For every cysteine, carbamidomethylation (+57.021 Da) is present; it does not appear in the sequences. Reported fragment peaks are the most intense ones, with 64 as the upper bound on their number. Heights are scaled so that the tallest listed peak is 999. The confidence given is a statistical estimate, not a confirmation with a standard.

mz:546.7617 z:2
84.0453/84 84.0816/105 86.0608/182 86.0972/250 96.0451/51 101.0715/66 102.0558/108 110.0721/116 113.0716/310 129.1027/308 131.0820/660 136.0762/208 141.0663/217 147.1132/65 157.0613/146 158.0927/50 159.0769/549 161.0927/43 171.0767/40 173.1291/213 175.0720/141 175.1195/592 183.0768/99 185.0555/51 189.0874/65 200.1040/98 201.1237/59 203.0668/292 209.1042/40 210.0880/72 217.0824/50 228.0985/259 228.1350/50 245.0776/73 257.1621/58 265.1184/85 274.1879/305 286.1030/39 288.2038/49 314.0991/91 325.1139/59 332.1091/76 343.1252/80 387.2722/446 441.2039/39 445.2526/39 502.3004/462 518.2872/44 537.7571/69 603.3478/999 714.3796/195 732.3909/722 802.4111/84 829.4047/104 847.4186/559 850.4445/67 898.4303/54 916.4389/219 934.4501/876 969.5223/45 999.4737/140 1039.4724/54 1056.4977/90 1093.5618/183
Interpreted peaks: y5 = 603.3478, y8 = 934.4501, y6 = 732.3909, a2 = 131.0820, y1 = 175.1195, y7 = 847.4186, b2 = 159.0769, y4 = 502.3004, y3 = 387.2722, y2 = 274.1879, SD internal = 203.0668, b3-H2O = 228.0985, imm. L/I = 86.0972, y8-H2O = 916.4389, b2-H2O = 141.0663, y6-H2O = 714.3796, SD-CO internal = 175.0720, imm. E = 102.0558, y7-H2O = 829.4047, SDE-H2O internal = 314.0991, imm. E-H2O = 84.0453, b4-H2O = 343.1252, SDE internal = 332.1091, DE internal = 245.0776, precursor-H2O^2 = 537.7571, TS internal = 189.0874, y2-NH3 = 257.1621, SD-H2O internal = 185.0555, y1-NH3 = 158.0927, TD internal = 217.0824, TS-CO internal = 161.0927, TS-H2O internal = 171.0767
Possible sequences:
* GTSDETDIVR: 99%
PTMs: none; Monoisotopic mass: 1091.5095 Da; Share of listed intensity explained: 73%; Cleavages seen: 8 of 9; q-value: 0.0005; Protein's organism: Sordaria macrospora; Measured neutral mass: 1091.509 Da

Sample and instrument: Organism(s): Sordaria macrospora. Sample details: material: mycelium; medium: Sordaria Westergaard's medium with 50 nM biotin and 40 mg/L arginine; time: 4 days growth; treatment: biotin boost 10 µM, 30 min; extract: biotin affinity purification (Strep-Tactin). Protease: trypsin. Analysis was carried out on Q Exactive HF. Where isotope peaks gave a fragment's charge, it was converted to its singly charged m/z.